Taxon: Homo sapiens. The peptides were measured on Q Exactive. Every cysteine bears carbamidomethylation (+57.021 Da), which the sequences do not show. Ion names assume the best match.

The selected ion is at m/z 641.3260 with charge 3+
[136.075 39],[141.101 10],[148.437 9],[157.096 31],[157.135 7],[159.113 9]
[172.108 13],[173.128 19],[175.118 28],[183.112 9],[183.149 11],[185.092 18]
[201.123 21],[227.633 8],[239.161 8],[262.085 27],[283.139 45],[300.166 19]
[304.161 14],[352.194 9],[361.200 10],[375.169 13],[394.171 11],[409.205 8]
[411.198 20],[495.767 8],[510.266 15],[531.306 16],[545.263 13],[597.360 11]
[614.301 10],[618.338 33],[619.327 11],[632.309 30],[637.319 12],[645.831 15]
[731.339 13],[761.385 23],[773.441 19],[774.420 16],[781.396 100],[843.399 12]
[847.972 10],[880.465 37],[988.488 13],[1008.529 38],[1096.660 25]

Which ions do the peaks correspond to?
ion	m/z
immonium Y	136.075
internal LS-CO	173.128
y1	175.118
internal LS-H2O	183.112
internal LS	201.123
b2	262.085
internal PGQ	283.139
internal LW	300.166
y2	361.200
b3	375.169
internal PGQQ	411.198
y8-H2O²⁺	495.767
internal PGQQV	510.266
y4	531.306
b6-H2O	614.301
y5	618.338
b6	632.309
y11-NH3²⁺	637.319
y11²⁺	645.831
y14²⁺	774.420
y6	781.396
y7	880.465
y8	1008.529

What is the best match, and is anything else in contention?
  TCLSVAPGQQVYSGLWR (0.99)

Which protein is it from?
Divergent protein kinase domain 1B (DIPK1B, Q5VUD6), residues 93 to 109.

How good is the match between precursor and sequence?
The calculated value is m/z 641.3245, and the resulting error is +2.4 ppm.

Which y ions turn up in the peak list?
y1, y2, y4, y5, y6, y7, y8, y11 and y14.

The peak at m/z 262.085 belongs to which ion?
mz=262.085; ion=b2; description=the first 2 residues (TC), charge 1+